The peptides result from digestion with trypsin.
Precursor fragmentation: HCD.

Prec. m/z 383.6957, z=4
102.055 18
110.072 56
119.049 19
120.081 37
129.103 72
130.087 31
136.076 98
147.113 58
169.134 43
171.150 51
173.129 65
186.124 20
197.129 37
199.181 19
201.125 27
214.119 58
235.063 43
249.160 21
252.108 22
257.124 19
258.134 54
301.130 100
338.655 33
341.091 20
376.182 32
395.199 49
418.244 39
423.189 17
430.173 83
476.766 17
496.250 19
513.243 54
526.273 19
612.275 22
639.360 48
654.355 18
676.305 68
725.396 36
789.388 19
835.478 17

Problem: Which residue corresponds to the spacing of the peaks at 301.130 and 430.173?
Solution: For a gap of 129.043, the match is glutamate (E), with residue mass 129.043.

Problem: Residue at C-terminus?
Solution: Lysine, K.

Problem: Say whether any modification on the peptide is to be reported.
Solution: No, there is none to report.

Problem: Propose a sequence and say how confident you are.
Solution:
1. YHEISIIYHNDK 99%

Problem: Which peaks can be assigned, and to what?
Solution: imm. E 102.055, imm. H 110.072, y1-18 129.103, y1-17 130.087, imm. Y 136.076, y1 147.113, internal-IS-28 173.129, internal-IS 201.125, internal-HN 252.108, y4^2 257.124, b2 301.130, y5^2 338.655, y3 376.182, y6^2 395.199, b3 430.173, y4 513.243, b5-18 612.275, y5 676.305, y6 789.388

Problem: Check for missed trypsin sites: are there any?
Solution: Missed sites: 0.